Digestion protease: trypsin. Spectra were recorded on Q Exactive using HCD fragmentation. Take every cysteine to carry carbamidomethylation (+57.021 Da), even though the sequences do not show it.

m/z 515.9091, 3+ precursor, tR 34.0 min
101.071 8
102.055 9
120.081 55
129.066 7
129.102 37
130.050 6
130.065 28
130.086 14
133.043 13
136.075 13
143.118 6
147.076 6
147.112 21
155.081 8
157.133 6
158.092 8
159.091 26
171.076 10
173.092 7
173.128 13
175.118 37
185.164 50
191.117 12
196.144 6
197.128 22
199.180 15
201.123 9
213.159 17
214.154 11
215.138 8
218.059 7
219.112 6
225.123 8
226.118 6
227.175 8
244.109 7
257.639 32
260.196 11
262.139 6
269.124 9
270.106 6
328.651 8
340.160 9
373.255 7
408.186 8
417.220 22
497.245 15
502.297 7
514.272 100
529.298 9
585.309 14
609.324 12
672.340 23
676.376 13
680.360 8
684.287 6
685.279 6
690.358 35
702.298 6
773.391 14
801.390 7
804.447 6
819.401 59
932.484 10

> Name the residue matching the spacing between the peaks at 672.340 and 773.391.
The distance between the peaks is 101.051, which fits the residue mass of threonine (T), 101.048.

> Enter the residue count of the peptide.
15 residues.

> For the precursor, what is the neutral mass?
The expression (m/z − 1.00728) × 3 evaluates to 1544.705 Da.

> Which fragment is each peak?
101.071 [a1]; 133.043 [Imm-C(cam)]; 158.092 [y1-NH3]; 159.091 [Imm-W]; 175.118 [y1]; 214.154 [a2]; 225.123 [b2-NH3]; 226.118 [internal APG]; 257.639 [y5^2+]; 269.124 [internal PGN]; 340.160 [internal APGN]; 417.220 [y4]; 497.245 [y5-NH3]; 514.272 [y5]; 585.309 [y6]; 672.340 [y7]; 684.287 [b6-H2O]; 685.279 [b6-NH3]; 702.298 [b6]; 773.391 [y8]

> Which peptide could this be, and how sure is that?
* QLGCGWATSAPGNAR - 0.99

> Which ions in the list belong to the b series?
b6.

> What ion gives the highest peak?
Peak at m/z 514.272, assigned y5: the last 5 residues (PGNAR), charge 1+.

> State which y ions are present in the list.
y1, y4, y5, y6, y7 and y8.

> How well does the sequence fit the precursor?
The computed m/z is 515.9124; the error is therefore -6.4 ppm.